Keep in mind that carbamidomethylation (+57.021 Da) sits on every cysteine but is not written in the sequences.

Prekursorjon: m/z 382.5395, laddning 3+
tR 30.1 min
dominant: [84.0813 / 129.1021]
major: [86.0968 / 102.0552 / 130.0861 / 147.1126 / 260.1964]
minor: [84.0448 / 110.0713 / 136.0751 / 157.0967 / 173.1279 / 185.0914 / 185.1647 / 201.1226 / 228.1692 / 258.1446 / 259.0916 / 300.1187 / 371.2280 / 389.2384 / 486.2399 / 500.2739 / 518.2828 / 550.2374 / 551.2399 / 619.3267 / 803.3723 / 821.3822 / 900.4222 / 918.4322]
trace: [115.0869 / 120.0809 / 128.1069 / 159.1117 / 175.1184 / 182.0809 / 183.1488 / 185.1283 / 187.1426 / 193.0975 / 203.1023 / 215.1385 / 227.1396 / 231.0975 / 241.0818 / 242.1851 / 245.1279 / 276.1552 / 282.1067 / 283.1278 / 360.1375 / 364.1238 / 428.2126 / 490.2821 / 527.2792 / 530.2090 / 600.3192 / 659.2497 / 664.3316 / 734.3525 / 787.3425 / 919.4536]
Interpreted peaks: 84.0448 [imm(E-H2O)], 84.0813 [imm(K-NH3)], 86.0968 [imm(L/I)], 102.0552 [imm(E)], 129.1021 [y1-H2O], 130.0861 [y1-NH3], 147.1126 [y1], 228.1692 [b2], 242.1851 [y2-H2O], 260.1964 [y2], 282.1067 [int. PSD-H2O], 300.1187 [int. PSD], 360.1375 [int. TEE], 371.2280 [y3-H2O], 389.2384 [y3], 428.2126 [int. KPSD], 500.2739 [y4-H2O], 518.2828 [y4], 527.2792 [b5], 530.2090 [int. PSDTE], 619.3267 [y5], 659.2497 [int. PSDTEE], 734.3525 [y6], 803.3723 [y7-H2O], 821.3822 [y7], 900.4222 [y8-H2O], 918.4322 [y8]
Potential peptides:
1) VKPSDTEEIK	0.99
Formula: C49H84N12O19
Monoisotopic mass: 1144.5976 Da
Error: -0.8 ppm
Matched intensity: 74%
Taxon: Plasmodium berghei
Order not fixed by the main ion series: V1-K2

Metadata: Enzymatic digestion was performed using trypsin. Recorded on Q Exactive Plus.